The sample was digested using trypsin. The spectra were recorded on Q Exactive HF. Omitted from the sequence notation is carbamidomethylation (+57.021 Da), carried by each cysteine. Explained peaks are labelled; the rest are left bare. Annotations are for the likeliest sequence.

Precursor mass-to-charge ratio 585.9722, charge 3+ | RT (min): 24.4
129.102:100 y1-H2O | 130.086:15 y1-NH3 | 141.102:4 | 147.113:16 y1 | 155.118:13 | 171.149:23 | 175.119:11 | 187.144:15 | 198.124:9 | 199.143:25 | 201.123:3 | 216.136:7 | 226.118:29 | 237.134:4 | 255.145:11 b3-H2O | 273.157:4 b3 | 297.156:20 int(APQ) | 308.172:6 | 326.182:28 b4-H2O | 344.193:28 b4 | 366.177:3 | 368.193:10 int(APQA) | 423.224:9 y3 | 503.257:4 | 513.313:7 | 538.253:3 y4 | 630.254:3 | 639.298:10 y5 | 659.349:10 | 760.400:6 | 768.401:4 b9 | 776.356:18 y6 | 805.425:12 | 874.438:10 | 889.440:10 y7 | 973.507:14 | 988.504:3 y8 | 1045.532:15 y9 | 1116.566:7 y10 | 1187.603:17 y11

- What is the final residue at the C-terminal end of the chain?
  Lysine, written K.

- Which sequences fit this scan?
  {"GSKAPQAAGVIHTDFEK": "confident, 99%"}

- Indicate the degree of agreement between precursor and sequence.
  The deviation from the calculated m/z of 585.9723 is -0.2 ppm.

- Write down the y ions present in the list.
  y1, y3, y4, y5, y6, y7, y8, y9, y10 and y11.

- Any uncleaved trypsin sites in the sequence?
  1; cleavage was missed after K3.

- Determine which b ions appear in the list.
  b3, b4 and b9.